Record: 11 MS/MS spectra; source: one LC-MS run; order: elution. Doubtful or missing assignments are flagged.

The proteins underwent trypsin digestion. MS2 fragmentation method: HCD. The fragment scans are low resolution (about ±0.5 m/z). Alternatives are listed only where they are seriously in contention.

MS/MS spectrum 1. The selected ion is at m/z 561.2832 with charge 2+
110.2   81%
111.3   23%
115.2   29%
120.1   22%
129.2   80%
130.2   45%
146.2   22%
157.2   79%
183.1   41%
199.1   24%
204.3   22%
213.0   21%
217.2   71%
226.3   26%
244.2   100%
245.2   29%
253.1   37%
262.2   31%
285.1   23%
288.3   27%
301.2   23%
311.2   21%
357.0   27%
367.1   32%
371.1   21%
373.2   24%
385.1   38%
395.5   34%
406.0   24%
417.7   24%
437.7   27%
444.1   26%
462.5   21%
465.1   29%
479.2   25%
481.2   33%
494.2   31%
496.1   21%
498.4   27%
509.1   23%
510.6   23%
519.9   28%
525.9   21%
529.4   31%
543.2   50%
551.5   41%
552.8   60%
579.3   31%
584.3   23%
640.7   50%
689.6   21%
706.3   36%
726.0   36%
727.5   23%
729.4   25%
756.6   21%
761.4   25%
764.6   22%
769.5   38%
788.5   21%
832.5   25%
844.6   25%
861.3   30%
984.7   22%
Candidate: HDLENPTAPK [55%]
Precursor neutral mass: 1120.552 Da
What each peak is:
110.2   81% [?]
111.3   23% [?]
115.2   29% [?]
120.1   22% [?]
129.2   80% [y1-H2O+]
130.2   45% [?]
146.2   22% [?]
157.2   79% [?]
183.1   41% [?]
199.1   24% [?]
204.3   22% [?]
213.0   21% [?]
217.2   71% [?]
226.3   26% [?]
244.2   100% [y2+]
245.2   29% [?]
253.1   37% [b2+]
262.2   31% [?]
285.1   23% [?]
288.3   27% [?]
301.2   23% [?]
311.2   21% [?]
357.0   27% [?]
367.1   32% [?]
371.1   21% [?]
373.2   24% [?]
385.1   38% [?]
395.5   34% [?]
406.0   24% [?]
417.7   24% [?]
437.7   27% [?]
444.1   26% [?]
462.5   21% [?]
465.1   29% [?]
479.2   25% [?]
481.2   33% [?]
494.2   31% [?]
496.1   21% [?]
498.4   27% [?]
509.1   23% [?]
510.6   23% [?]
519.9   28% [?]
525.9   21% [?]
529.4   31% [?]
543.2   50% [?]
551.5   41% [?]
552.8   60% [?]
579.3   31% [?]
584.3   23% [?]
640.7   50% [?]
689.6   21% [?]
706.3   36% [b6+]
726.0   36% [?]
727.5   23% [?]
729.4   25% [?]
756.6   21% [y7+]
761.4   25% [?]
764.6   22% [?]
769.5   38% [?]
788.5   21% [?]
832.5   25% [?]
844.6   25% [?]
861.3   30% [b8-NH3+]
984.7   22% [y9+]

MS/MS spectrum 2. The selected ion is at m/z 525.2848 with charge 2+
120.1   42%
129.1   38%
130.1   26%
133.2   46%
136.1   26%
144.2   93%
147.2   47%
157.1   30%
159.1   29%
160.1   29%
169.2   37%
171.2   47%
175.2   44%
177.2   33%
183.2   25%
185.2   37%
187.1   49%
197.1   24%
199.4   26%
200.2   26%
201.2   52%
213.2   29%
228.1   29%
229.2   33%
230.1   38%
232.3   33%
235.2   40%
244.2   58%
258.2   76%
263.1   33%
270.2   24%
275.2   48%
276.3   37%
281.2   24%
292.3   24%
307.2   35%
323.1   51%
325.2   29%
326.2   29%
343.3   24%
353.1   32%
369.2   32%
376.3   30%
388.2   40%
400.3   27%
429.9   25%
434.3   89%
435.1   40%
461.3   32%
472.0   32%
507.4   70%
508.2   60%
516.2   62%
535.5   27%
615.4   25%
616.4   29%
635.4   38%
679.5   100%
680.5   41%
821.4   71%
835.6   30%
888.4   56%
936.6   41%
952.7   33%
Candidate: EGAIGVFTAGK [80%] or LDGTQFQLK [10%]
More than one sequence is compatible with the scan.
Precursor neutral mass: 1048.555 Da
What each peak is for the first candidate:
120.1   42% [imm. F]
129.1   38% [y1-H2O+]
130.1   26% [?]
133.2   46% [?]
136.1   26% [?]
144.2   93% [?]
147.2   47% [y1+]
157.1   30% [?]
159.1   29% [a2+]
160.1   29% [?]
169.2   37% [?]
171.2   47% [?]
175.2   44% [?]
177.2   33% [?]
183.2   25% [?]
185.2   37% [?]
187.1   49% [b2+]
197.1   24% [?]
199.4   26% [?]
200.2   26% [?]
201.2   52% [?]
213.2   29% [?]
228.1   29% [?]
229.2   33% [?]
230.1   38% [a3+]
232.3   33% [?]
235.2   40% [?]
244.2   58% [?]
258.2   76% [b3+]
263.1   33% [?]
270.2   24% [?]
275.2   48% [y3+]
276.3   37% [?]
281.2   24% [?]
292.3   24% [?]
307.2   35% [?]
323.1   51% [?]
325.2   29% [?]
326.2   29% [?]
343.3   24% [a4+]
353.1   32% [?]
369.2   32% [?]
376.3   30% [y4+]
388.2   40% [?]
400.3   27% [a5+]
429.9   25% [?]
434.3   89% [?]
435.1   40% [?]
461.3   32% [?]
472.0   32% [?]
507.4   70% [?]
508.2   60% [?]
516.2   62% [prec-H2O++]
535.5   27% [?]
615.4   25% [?]
616.4   29% [?]
635.4   38% [?]
679.5   100% [y7+]
680.5   41% [y7+ iso1]
821.4   71% [?]
835.6   30% [?]
888.4   56% [?]
936.6   41% [?]
952.7   33% [?]

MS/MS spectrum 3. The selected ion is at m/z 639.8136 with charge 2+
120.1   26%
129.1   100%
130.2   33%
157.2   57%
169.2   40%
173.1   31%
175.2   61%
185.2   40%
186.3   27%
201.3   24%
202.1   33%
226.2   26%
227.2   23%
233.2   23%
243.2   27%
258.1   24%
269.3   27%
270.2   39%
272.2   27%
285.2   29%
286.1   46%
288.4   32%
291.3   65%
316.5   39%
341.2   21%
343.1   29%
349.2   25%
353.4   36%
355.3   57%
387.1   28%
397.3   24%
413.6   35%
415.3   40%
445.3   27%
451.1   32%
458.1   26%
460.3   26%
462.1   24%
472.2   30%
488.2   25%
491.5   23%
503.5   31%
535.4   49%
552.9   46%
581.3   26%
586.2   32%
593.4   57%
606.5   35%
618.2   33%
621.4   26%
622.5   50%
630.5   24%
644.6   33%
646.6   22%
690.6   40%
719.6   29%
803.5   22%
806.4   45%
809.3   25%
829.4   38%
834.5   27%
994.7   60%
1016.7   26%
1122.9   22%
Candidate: GVQC(+57.02)DLAMIGSK [95%]
Precursor neutral mass: 1277.613 Da
What each peak is:
120.1   26% [?]
129.1   100% [?]
130.2   33% [?]
157.2   57% [b2+]
169.2   40% [?]
173.1   31% [?]
175.2   61% [?]
185.2   40% [?]
186.3   27% [?]
201.3   24% [?]
202.1   33% [?]
226.2   26% [?]
227.2   23% [?]
233.2   23% [?]
243.2   27% [?]
258.1   24% [?]
269.3   27% [?]
270.2   39% [?]
272.2   27% [?]
285.2   29% [b3+]
286.1   46% [?]
288.4   32% [?]
291.3   65% [y3+]
316.5   39% [?]
341.2   21% [?]
343.1   29% [?]
349.2   25% [?]
353.4   36% [?]
355.3   57% [?]
387.1   28% [?]
397.3   24% [?]
413.6   35% [?]
415.3   40% [?]
445.3   27% [b4+]
451.1   32% [?]
458.1   26% [?]
460.3   26% [?]
462.1   24% [?]
472.2   30% [?]
488.2   25% [?]
491.5   23% [?]
503.5   31% [?]
535.4   49% [y5+]
552.9   46% [?]
581.3   26% [?]
586.2   32% [?]
593.4   57% [?]
606.5   35% [y6+]
618.2   33% [?]
621.4   26% [?]
622.5   50% [?]
630.5   24% [?]
644.6   33% [?]
646.6   22% [?]
690.6   40% [?]
719.6   29% [y7+]
803.5   22% [?]
806.4   45% [?]
809.3   25% [?]
829.4   38% [?]
834.5   27% [y8+]
994.7   60% [y9+]
1016.7   26% [?]
1122.9   22% [?]

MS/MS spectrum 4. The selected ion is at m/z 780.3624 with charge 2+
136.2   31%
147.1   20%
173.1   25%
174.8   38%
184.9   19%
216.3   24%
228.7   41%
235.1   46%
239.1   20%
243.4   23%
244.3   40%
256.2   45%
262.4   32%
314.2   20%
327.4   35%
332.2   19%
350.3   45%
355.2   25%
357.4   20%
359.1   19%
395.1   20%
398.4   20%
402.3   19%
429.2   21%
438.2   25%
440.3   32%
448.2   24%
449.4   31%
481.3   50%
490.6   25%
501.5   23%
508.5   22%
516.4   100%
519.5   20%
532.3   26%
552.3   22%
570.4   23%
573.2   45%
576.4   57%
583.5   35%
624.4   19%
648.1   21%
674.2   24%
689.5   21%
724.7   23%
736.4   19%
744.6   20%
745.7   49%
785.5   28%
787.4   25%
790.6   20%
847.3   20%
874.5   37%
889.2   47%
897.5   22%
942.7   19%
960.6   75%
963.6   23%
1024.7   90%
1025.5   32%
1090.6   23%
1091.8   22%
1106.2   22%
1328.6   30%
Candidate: YADSVSM(+15.99)TLSWQR [90%]
Precursor neutral mass: 1558.710 Da
What each peak is:
136.2   31% [?]
147.1   20% [?]
173.1   25% [?]
174.8   38% [?]
184.9   19% [?]
216.3   24% [?]
228.7   41% [?]
235.1   46% [b2+]
239.1   20% [?]
243.4   23% [?]
244.3   40% [?]
256.2   45% [?]
262.4   32% [?]
314.2   20% [?]
327.4   35% [?]
332.2   19% [b3-H2O+]
350.3   45% [b3+]
355.2   25% [?]
357.4   20% [?]
359.1   19% [?]
395.1   20% [?]
398.4   20% [?]
402.3   19% [?]
429.2   21% [?]
438.2   25% [?]
440.3   32% [?]
448.2   24% [?]
449.4   31% [?]
481.3   50% [?]
490.6   25% [?]
501.5   23% [?]
508.5   22% [a5+]
516.4   100% [?]
519.5   20% [?]
532.3   26% [?]
552.3   22% [?]
570.4   23% [?]
573.2   45% [?]
576.4   57% [y4+]
583.5   35% [?]
624.4   19% [?]
648.1   21% [?]
674.2   24% [?]
689.5   21% [y5+]
724.7   23% [?]
736.4   19% [?]
744.6   20% [?]
745.7   49% [?]
785.5   28% [?]
787.4   25% [?]
790.6   20% [y6+]
847.3   20% [?]
874.5   37% [?]
889.2   47% [?]
897.5   22% [?]
942.7   19% [?]
960.6   75% [?]
963.6   23% [?]
1024.7   90% [y8+]
1025.5   32% [y8+ iso1]
1090.6   23% [?]
1091.8   22% [?]
1106.2   22% [?]
1328.6   30% [?]

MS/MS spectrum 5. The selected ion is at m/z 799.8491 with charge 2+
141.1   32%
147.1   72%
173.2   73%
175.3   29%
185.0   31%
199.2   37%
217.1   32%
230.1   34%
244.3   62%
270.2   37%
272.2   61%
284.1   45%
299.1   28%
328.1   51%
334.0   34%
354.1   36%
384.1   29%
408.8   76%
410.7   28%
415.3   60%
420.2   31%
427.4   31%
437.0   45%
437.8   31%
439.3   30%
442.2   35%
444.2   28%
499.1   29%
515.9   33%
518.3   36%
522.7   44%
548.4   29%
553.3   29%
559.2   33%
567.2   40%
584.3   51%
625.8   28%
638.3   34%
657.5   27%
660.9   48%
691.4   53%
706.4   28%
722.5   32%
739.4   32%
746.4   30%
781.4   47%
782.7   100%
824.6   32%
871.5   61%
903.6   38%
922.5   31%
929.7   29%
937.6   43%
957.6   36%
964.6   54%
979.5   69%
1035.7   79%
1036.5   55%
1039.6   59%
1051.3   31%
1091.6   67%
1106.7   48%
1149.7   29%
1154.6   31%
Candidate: FSEEAASWMQEQR [60%]
Precursor neutral mass: 1597.684 Da
What each peak is:
141.1   32% [?]
147.1   72% [?]
173.2   73% [?]
175.3   29% [y1+]
185.0   31% [?]
199.2   37% [?]
217.1   32% [?]
230.1   34% [?]
244.3   62% [?]
270.2   37% [?]
272.2   61% [?]
284.1   45% [?]
299.1   28% [?]
328.1   51% [?]
334.0   34% [?]
354.1   36% [?]
384.1   29% [?]
408.8   76% [?]
410.7   28% [?]
415.3   60% [?]
420.2   31% [?]
427.4   31% [?]
437.0   45% [?]
437.8   31% [?]
439.3   30% [y6++]
442.2   35% [?]
444.2   28% [?]
499.1   29% [?]
515.9   33% [?]
518.3   36% [?]
522.7   44% [?]
548.4   29% [?]
553.3   29% [?]
559.2   33% [?]
567.2   40% [?]
584.3   51% [?]
625.8   28% [?]
638.3   34% [?]
657.5   27% [?]
660.9   48% [?]
691.4   53% [y5+]
706.4   28% [?]
722.5   32% [b7+]
739.4   32% [?]
746.4   30% [?]
781.4   47% [?]
782.7   100% [?]
824.6   32% [?]
871.5   61% [?]
903.6   38% [?]
922.5   31% [?]
929.7   29% [?]
937.6   43% [?]
957.6   36% [?]
964.6   54% [y7+]
979.5   69% [?]
1035.7   79% [y8+]
1036.5   55% [y8+ iso1]
1039.6   59% [b9+]
1051.3   31% [?]
1091.6   67% [?]
1106.7   48% [y9+]
1149.7   29% [b10-H2O+]
1154.6   31% [?]

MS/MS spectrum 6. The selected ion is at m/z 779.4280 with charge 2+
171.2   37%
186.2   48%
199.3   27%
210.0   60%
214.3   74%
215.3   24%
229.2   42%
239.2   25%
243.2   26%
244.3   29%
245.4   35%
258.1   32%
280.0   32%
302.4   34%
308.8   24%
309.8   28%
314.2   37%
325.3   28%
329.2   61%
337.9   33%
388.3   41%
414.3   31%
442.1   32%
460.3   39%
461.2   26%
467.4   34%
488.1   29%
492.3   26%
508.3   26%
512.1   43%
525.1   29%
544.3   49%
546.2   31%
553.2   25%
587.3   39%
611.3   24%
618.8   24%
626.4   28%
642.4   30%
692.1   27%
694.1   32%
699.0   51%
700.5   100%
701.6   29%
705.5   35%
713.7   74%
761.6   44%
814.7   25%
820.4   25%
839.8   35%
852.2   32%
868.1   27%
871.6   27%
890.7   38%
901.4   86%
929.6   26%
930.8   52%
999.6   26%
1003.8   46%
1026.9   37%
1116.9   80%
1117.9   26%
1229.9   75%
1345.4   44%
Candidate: NVDIILNAQTTEVK [65%]
Precursor neutral mass: 1556.841 Da
What each peak is:
171.2   37% [?]
186.2   48% [a2+]
199.3   27% [?]
210.0   60% [?]
214.3   74% [b2+]
215.3   24% [?]
229.2   42% [?]
239.2   25% [?]
243.2   26% [?]
244.3   29% [?]
245.4   35% [?]
258.1   32% [?]
280.0   32% [?]
302.4   34% [?]
308.8   24% [?]
309.8   28% [?]
314.2   37% [?]
325.3   28% [?]
329.2   61% [b3+]
337.9   33% [?]
388.3   41% [?]
414.3   31% [?]
442.1   32% [?]
460.3   39% [?]
461.2   26% [?]
467.4   34% [?]
488.1   29% [?]
492.3   26% [?]
508.3   26% [?]
512.1   43% [?]
525.1   29% [?]
544.3   49% [?]
546.2   31% [?]
553.2   25% [?]
587.3   39% [?]
611.3   24% [?]
618.8   24% [?]
626.4   28% [?]
642.4   30% [?]
692.1   27% [?]
694.1   32% [?]
699.0   51% [?]
700.5   100% [?]
701.6   29% [?]
705.5   35% [y6+]
713.7   74% [?]
761.6   44% [?]
814.7   25% [?]
820.4   25% [?]
839.8   35% [?]
852.2   32% [?]
868.1   27% [?]
871.6   27% [?]
890.7   38% [y8+]
901.4   86% [?]
929.6   26% [?]
930.8   52% [?]
999.6   26% [?]
1003.8   46% [y9+]
1026.9   37% [?]
1116.9   80% [y10+]
1117.9   26% [y10+ iso1]
1229.9   75% [y11+]
1345.4   44% [?]

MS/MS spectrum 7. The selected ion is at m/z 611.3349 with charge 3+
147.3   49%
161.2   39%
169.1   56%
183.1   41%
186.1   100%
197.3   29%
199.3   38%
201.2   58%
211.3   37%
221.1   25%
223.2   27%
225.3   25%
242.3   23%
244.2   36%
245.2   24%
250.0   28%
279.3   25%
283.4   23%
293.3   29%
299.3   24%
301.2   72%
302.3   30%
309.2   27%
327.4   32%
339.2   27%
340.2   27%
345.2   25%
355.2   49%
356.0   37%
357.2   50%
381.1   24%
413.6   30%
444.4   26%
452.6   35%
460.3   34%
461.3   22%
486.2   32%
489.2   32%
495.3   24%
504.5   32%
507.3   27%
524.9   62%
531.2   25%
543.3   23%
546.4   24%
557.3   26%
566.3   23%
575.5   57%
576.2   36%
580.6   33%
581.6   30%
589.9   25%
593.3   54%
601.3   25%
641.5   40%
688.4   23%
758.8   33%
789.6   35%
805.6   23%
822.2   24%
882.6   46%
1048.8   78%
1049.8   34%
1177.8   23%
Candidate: GQIQDIEPEQIHLAIK [90%]
Precursor neutral mass: 1830.983 Da
What each peak is:
147.3   49% [y1+]
161.2   39% [?]
169.1   56% [?]
183.1   41% [?]
186.1   100% [b2+]
197.3   29% [?]
199.3   38% [?]
201.2   58% [?]
211.3   37% [?]
221.1   25% [?]
223.2   27% [?]
225.3   25% [?]
242.3   23% [y2-H2O+]
244.2   36% [?]
245.2   24% [?]
250.0   28% [?]
279.3   25% [?]
283.4   23% [?]
293.3   29% [?]
299.3   24% [b3+]
301.2   72% [?]
302.3   30% [?]
309.2   27% [?]
327.4   32% [?]
339.2   27% [?]
340.2   27% [?]
345.2   25% [?]
355.2   49% [?]
356.0   37% [?]
357.2   50% [?]
381.1   24% [?]
413.6   30% [?]
444.4   26% [y4+]
452.6   35% [?]
460.3   34% [?]
461.3   22% [?]
486.2   32% [?]
489.2   32% [?]
495.3   24% [?]
504.5   32% [?]
507.3   27% [?]
524.9   62% [y9++]
531.2   25% [?]
543.3   23% [?]
546.4   24% [?]
557.3   26% [?]
566.3   23% [?]
575.5   57% [?]
576.2   36% [?]
580.6   33% [?]
581.6   30% [?]
589.9   25% [?]
593.3   54% [?]
601.3   25% [?]
641.5   40% [?]
688.4   23% [?]
758.8   33% [?]
789.6   35% [?]
805.6   23% [y7-NH3+]
822.2   24% [?]
882.6   46% [?]
1048.8   78% [y9+]
1049.8   34% [y9+ iso1]
1177.8   23% [y10+]

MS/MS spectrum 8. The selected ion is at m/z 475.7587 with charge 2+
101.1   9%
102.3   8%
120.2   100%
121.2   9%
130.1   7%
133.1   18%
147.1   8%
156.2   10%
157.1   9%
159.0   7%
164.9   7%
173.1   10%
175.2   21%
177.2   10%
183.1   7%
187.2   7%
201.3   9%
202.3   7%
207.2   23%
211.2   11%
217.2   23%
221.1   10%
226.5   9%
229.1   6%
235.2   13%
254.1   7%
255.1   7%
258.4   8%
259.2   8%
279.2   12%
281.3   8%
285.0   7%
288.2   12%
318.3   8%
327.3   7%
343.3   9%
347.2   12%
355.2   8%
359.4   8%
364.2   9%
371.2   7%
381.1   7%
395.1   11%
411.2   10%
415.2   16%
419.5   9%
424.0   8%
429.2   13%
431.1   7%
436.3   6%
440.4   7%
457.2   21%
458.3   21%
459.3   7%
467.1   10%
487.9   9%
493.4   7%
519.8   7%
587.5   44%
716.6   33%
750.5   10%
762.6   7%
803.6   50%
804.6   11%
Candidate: FSELWLR [80%]
Precursor neutral mass: 949.503 Da
What each peak is:
101.1   9% [?]
102.3   8% [?]
120.2   100% [?]
121.2   9% [?]
130.1   7% [?]
133.1   18% [?]
147.1   8% [?]
156.2   10% [?]
157.1   9% [?]
159.0   7% [imm. W]
164.9   7% [?]
173.1   10% [?]
175.2   21% [y1+]
177.2   10% [?]
183.1   7% [?]
187.2   7% [?]
201.3   9% [?]
202.3   7% [?]
207.2   23% [a2+]
211.2   11% [?]
217.2   23% [b2-H2O+]
221.1   10% [?]
226.5   9% [?]
229.1   6% [?]
235.2   13% [b2+]
254.1   7% [?]
255.1   7% [?]
258.4   8% [?]
259.2   8% [?]
279.2   12% [?]
281.3   8% [?]
285.0   7% [?]
288.2   12% [y2+]
318.3   8% [?]
327.3   7% [?]
343.3   9% [?]
347.2   12% [?]
355.2   8% [?]
359.4   8% [?]
364.2   9% [b3+]
371.2   7% [?]
381.1   7% [?]
395.1   11% [?]
411.2   10% [?]
415.2   16% [?]
419.5   9% [?]
424.0   8% [?]
429.2   13% [?]
431.1   7% [?]
436.3   6% [?]
440.4   7% [?]
457.2   21% [?]
458.3   21% [?]
459.3   7% [?]
467.1   10% [prec-H2O++]
487.9   9% [?]
493.4   7% [?]
519.8   7% [?]
587.5   44% [y4+]
716.6   33% [y5+]
750.5   10% [?]
762.6   7% [?]
803.6   50% [y6+]
804.6   11% [y6+ iso1]

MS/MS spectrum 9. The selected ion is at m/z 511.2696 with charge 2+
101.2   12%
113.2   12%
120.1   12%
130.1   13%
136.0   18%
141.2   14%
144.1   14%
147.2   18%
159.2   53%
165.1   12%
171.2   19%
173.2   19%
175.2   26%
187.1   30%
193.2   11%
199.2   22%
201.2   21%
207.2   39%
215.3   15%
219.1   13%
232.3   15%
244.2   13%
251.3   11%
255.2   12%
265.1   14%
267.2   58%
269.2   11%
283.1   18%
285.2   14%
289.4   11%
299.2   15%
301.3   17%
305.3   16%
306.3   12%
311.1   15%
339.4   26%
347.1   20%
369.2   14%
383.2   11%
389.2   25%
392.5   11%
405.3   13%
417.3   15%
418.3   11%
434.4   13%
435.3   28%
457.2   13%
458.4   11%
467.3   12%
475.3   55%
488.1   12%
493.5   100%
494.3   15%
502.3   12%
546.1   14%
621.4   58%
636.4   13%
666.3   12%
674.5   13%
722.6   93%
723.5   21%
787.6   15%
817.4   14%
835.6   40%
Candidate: DALTGELFR [90%]
Precursor neutral mass: 1020.525 Da
What each peak is:
101.2   12% [?]
113.2   12% [?]
120.1   12% [imm. F]
130.1   13% [?]
136.0   18% [?]
141.2   14% [?]
144.1   14% [?]
147.2   18% [?]
159.2   53% [a2+]
165.1   12% [?]
171.2   19% [?]
173.2   19% [?]
175.2   26% [y1+]
187.1   30% [b2+]
193.2   11% [?]
199.2   22% [?]
201.2   21% [?]
207.2   39% [?]
215.3   15% [?]
219.1   13% [?]
232.3   15% [?]
244.2   13% [?]
251.3   11% [?]
255.2   12% [?]
265.1   14% [?]
267.2   58% [?]
269.2   11% [?]
283.1   18% [?]
285.2   14% [?]
289.4   11% [?]
299.2   15% [?]
301.3   17% [?]
305.3   16% [?]
306.3   12% [?]
311.1   15% [?]
339.4   26% [?]
347.1   20% [?]
369.2   14% [?]
383.2   11% [?]
389.2   25% [?]
392.5   11% [?]
405.3   13% [?]
417.3   15% [y3-H2O+]
418.3   11% [?]
434.4   13% [?]
435.3   28% [y3+]
457.2   13% [?]
458.4   11% [?]
467.3   12% [?]
475.3   55% [?]
488.1   12% [?]
493.5   100% [?]
494.3   15% [?]
502.3   12% [prec-H2O++]
546.1   14% [?]
621.4   58% [y5+]
636.4   13% [?]
666.3   12% [?]
674.5   13% [?]
722.6   93% [y6+]
723.5   21% [y6+ iso1]
787.6   15% [?]
817.4   14% [?]
835.6   40% [y7+]

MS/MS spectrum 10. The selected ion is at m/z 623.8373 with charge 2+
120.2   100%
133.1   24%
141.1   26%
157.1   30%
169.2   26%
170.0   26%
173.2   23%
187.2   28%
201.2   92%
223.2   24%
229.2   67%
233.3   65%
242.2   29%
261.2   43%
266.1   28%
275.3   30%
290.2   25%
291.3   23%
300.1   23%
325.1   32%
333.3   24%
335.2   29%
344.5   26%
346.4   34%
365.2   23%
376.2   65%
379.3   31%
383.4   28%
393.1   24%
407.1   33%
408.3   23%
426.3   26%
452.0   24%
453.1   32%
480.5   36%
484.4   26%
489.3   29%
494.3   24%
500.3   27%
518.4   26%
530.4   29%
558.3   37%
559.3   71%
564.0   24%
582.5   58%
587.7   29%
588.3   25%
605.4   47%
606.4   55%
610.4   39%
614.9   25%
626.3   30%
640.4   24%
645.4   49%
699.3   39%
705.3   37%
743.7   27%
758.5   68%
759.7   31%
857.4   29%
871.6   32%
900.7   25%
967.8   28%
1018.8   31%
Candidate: DIFLLSPDAGAK [90%]
Precursor neutral mass: 1245.660 Da
What each peak is:
120.2   100% [imm. F]
133.1   24% [?]
141.1   26% [?]
157.1   30% [?]
169.2   26% [?]
170.0   26% [?]
173.2   23% [?]
187.2   28% [?]
201.2   92% [a2+]
223.2   24% [?]
229.2   67% [b2+]
233.3   65% [?]
242.2   29% [?]
261.2   43% [?]
266.1   28% [?]
275.3   30% [y3+]
290.2   25% [?]
291.3   23% [?]
300.1   23% [?]
325.1   32% [?]
333.3   24% [?]
335.2   29% [?]
344.5   26% [?]
346.4   34% [y4+]
365.2   23% [?]
376.2   65% [b3+]
379.3   31% [?]
383.4   28% [?]
393.1   24% [?]
407.1   33% [?]
408.3   23% [?]
426.3   26% [?]
452.0   24% [?]
453.1   32% [?]
480.5   36% [?]
484.4   26% [?]
489.3   29% [b4+]
494.3   24% [?]
500.3   27% [?]
518.4   26% [?]
530.4   29% [?]
558.3   37% [y6+]
559.3   71% [?]
564.0   24% [?]
582.5   58% [?]
587.7   29% [?]
588.3   25% [?]
605.4   47% [?]
606.4   55% [?]
610.4   39% [?]
614.9   25% [prec-H2O++]
626.3   30% [?]
640.4   24% [?]
645.4   49% [y7+]
699.3   39% [?]
705.3   37% [?]
743.7   27% [?]
758.5   68% [y8+]
759.7   31% [?]
857.4   29% [?]
871.6   32% [y9+]
900.7   25% [?]
967.8   28% [?]
1018.8   31% [y10+]

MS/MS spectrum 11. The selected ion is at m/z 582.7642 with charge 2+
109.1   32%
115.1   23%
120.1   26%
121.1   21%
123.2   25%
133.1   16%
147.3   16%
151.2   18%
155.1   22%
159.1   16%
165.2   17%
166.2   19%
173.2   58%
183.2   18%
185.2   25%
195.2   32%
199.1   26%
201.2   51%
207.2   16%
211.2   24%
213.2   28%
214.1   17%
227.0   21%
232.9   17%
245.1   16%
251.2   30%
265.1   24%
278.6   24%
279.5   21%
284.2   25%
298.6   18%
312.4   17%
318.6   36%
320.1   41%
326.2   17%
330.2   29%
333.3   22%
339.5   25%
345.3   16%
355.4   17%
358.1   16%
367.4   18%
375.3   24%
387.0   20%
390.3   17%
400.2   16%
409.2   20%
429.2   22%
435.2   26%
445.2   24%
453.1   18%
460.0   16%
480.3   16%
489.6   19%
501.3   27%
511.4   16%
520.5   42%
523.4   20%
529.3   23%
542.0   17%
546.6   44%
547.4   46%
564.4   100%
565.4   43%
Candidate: SIEVDWDPGF [75%]
Precursor neutral mass: 1163.514 Da
What each peak is:
109.1   32% [?]
115.1   23% [?]
120.1   26% [imm. F]
121.1   21% [?]
123.2   25% [?]
133.1   16% [?]
147.3   16% [?]
151.2   18% [?]
155.1   22% [?]
159.1   16% [imm. W]
165.2   17% [?]
166.2   19% [y1+]
173.2   58% [a2+]
183.2   18% [b2-H2O+]
185.2   25% [?]
195.2   32% [?]
199.1   26% [?]
201.2   51% [b2+]
207.2   16% [?]
211.2   24% [?]
213.2   28% [?]
214.1   17% [?]
227.0   21% [?]
232.9   17% [?]
245.1   16% [?]
251.2   30% [?]
265.1   24% [?]
278.6   24% [?]
279.5   21% [?]
284.2   25% [?]
298.6   18% [?]
312.4   17% [?]
318.6   36% [?]
320.1   41% [y3+]
326.2   17% [?]
330.2   29% [b3+]
333.3   22% [?]
339.5   25% [?]
345.3   16% [?]
355.4   17% [?]
358.1   16% [?]
367.4   18% [?]
375.3   24% [?]
387.0   20% [?]
390.3   17% [?]
400.2   16% [?]
409.2   20% [?]
429.2   22% [b4+]
435.2   26% [y4+]
445.2   24% [?]
453.1   18% [?]
460.0   16% [?]
480.3   16% [?]
489.6   19% [?]
501.3   27% [?]
511.4   16% [?]
520.5   42% [?]
523.4   20% [?]
529.3   23% [?]
542.0   17% [?]
546.6   44% [?]
547.4   46% [?]
564.4   100% [?]
565.4   43% [?]